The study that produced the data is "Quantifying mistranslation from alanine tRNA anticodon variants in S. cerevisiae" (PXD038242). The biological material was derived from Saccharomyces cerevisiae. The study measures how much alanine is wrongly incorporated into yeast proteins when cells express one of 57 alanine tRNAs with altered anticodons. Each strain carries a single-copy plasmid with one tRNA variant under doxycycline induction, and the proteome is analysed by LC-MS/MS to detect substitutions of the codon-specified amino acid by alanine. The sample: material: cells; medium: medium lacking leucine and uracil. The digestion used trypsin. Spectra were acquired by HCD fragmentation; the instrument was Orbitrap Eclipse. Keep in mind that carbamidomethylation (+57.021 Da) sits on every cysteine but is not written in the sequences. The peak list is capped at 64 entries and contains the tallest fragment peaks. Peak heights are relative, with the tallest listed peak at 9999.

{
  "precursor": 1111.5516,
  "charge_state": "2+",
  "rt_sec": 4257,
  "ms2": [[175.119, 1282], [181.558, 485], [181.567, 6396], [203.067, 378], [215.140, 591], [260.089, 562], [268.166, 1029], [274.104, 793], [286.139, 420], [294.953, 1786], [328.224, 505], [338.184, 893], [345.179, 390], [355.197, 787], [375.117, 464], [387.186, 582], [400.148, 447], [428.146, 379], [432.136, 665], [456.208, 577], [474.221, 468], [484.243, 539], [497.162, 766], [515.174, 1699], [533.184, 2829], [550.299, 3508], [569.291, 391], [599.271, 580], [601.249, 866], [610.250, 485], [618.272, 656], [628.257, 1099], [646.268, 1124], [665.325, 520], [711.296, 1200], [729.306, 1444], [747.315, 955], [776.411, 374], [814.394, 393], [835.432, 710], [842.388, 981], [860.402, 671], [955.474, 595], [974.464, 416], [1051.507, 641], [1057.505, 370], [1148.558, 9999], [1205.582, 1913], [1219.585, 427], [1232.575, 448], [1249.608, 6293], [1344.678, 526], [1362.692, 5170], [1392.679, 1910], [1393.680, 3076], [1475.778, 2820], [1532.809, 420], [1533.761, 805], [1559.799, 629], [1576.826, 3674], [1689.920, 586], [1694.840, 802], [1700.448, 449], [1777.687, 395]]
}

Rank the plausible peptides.
TGDSGDITLLTPSEK(ac)DFVER
Chance of being right: 0.99
Runners-up: none

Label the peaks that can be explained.
1148.56,y9+
1249.61,y10+
1362.69,y11+
1576.83,y13+
550.30,y4+
533.18,b6+
1475.78,y12+
515.17,b6-H2O+
729.31,b8-H2O+
175.12,y1+
646.27,b7+
628.26,b7-H2O+
842.39,b9-H2O+
747.32,b8+
274.10,b3+
835.43,y6+
860.40,b9+
618.27,a7+
1051.51,y8+
1559.80,y13-NH3+
955.47,b10-H2O+
215.14,IT internal
1689.92,y14+
387.19,SEK(ac) internal
599.27,PSEK(ac)D internal
260.09,GDS internal
484.24,PSEK(ac) internal
1344.68,y11-H2O+
665.33,y5+
328.22,ITL internal
375.12,DSGD internal
1232.58,y10-NH3+
400.15,b5-H2O+
286.14,K(ac)D internal
203.07,DS internal

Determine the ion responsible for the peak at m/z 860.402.
m/z 860.402 is identified as b9+, representing the first 9 residues (TGDSGDITL), charge 1+.

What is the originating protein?
Protein TBF1 (TBF1, Q02457), residues 232 to 251.

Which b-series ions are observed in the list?
b3, b6, b7, b8 and b9.

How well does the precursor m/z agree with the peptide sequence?
From the calculated m/z, 1111.5448, an error of +6.1 ppm follows.